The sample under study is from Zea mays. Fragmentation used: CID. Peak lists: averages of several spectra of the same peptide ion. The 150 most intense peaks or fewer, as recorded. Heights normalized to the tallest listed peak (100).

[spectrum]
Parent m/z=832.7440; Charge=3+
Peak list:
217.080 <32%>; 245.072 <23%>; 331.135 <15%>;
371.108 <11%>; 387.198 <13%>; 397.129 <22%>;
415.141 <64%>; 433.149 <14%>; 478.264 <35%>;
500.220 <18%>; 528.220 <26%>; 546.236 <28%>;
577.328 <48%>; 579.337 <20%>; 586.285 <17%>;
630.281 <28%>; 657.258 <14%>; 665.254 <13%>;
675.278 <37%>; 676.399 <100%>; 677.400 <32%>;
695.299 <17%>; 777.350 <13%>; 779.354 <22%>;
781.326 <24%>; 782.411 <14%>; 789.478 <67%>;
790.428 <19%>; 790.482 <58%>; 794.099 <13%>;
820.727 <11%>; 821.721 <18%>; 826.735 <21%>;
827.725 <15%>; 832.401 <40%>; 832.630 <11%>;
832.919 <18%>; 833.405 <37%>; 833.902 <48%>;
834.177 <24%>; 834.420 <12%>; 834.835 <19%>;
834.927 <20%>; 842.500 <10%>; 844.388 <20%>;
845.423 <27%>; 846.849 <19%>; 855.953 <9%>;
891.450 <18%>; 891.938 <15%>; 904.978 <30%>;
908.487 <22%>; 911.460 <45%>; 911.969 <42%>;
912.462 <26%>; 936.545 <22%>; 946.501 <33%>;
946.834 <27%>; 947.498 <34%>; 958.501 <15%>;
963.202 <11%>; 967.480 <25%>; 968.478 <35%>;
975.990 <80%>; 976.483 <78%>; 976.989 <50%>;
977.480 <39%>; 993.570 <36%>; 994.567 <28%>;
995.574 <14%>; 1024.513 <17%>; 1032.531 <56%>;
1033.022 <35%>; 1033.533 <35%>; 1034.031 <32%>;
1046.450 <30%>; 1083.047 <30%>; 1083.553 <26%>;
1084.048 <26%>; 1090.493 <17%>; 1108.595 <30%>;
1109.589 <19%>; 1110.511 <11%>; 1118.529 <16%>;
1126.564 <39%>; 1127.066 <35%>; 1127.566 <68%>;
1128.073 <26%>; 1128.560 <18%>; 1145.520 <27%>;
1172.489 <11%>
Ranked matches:
#1 DESTLEENKVNEDGFLVVMLSK [confident, 99%]
Monoisotopic mass: 2495.2101 Da | Matched intensity: 64% | Order taken from the database: D1-E2, E7-K9, M19-K22
Interpreted peaks:
| m/z | ion |
|---|---|
| 478.264 | y4 |
| 577.328 | y5 |
| 676.399 | y6 |
| 789.478 | y7 |
| 936.545 | y8 |
| 993.570 | y9 |
| 1108.595 | y10 |
| 911.460 | y16 2+ |
| 975.990 | y17 2+ |
| 1032.531 | y18 2+ |
| 1083.047 | y19 2+ |
| 1126.564 | y20 2+ |
| 245.072 | b2 |
| 433.149 | b4 |
| 546.236 | b5 |
| 675.278 | b6 |
| 1046.450 | b9 |
| 1145.520 | b10 |
| 630.281 | b11 2+ |
| 967.480 | y17-NH3 2+ |
| 415.141 | b4-H2O |
| 528.220 | b5-H2O |
| 657.258 | b6-H2O |
| 217.080 | a2 |
| 826.735 | p-H2O 3+ |
| 677.400 | y6 13C |
| 790.482 | y7 13C |
| 911.969 | y16 2+ 13C |
| 912.462 | y16 2+ 13C2 |
| 976.483 | y17 2+ 13C |
| 976.989 | y17 2+ 13C2 |
| 977.480 | y17 2+ 13C3 |
| 994.567 | y9 13C |
| 995.574 | y9 13C2 |
| 1033.022 | y18 2+ 13C |
| 1033.533 | y18 2+ 13C2 |
| 1034.031 | y18 2+ 13C3 |
| 1083.553 | y19 2+ 13C |
| 1084.048 | y19 2+ 13C2 |
| 1109.589 | y10 13C |
| 1127.066 | y20 2+ 13C |
| 1127.566 | y20 2+ 13C2 |
| 1128.073 | y20 2+ 13C3 |